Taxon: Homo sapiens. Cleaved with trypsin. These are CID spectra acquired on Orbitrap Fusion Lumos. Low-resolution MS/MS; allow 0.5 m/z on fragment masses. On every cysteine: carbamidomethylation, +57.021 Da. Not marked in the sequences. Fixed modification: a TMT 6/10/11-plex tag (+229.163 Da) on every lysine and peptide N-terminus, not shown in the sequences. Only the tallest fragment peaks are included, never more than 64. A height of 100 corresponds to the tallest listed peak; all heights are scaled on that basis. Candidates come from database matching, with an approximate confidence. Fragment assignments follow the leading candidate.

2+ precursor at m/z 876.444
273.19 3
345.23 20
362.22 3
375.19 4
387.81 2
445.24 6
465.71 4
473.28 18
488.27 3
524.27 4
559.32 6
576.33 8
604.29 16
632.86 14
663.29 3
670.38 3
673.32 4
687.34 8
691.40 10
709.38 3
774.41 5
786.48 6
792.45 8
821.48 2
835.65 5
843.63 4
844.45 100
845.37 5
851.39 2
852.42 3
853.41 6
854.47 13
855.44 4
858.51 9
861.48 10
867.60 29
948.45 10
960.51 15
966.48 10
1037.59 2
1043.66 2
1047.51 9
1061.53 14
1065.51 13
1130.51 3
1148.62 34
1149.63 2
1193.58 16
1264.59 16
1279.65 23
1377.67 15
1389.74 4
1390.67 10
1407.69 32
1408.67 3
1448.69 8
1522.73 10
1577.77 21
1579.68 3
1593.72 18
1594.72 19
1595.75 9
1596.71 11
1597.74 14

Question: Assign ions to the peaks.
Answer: 375.19 is y3+, 488.27 is y4+, 559.32 is y5+, 687.34 is y6+, 786.48 is y7+, 960.51 is y9+, 1061.53 is y10+, 1148.62 is y11+, 1279.65 is y12+, 1407.69 is y13+, 345.23 is b1+, 473.28 is b2+, 604.29 is b3+, 691.40 is b4+, 792.45 is b5+, 966.48 is b7+, 1065.51 is b8+, 1193.58 is b9+, 1264.59 is b10+, 1377.67 is b11+, 1448.69 is b12+, 1577.77 is b13+, 670.38 is y6-NH3+, 1043.66 is y10-H2O+, 1130.51 is y11-H2O+, 1389.74 is y13-H2O+, 1390.67 is y13-NH3+, 673.32 is b4-H2O+, 774.41 is b5-H2O+, 861.48 is b6-H2O+, 948.45 is b7-H2O+, 1047.51 is b8-H2O+, 445.24 is a2+, 576.33 is a3+, 663.29 is a4+, 851.39 is a6+, 1037.59 is a8+, 867.60 is parent-H2O++, 1149.63 is y11+ 13C, 1408.67 is y13+ 13C

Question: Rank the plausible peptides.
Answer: DQMSTSSVQALAER
Match probability: 99%

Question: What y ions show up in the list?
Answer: y3, y4, y5, y6, y7, y9, y10, y11, y12 and y13.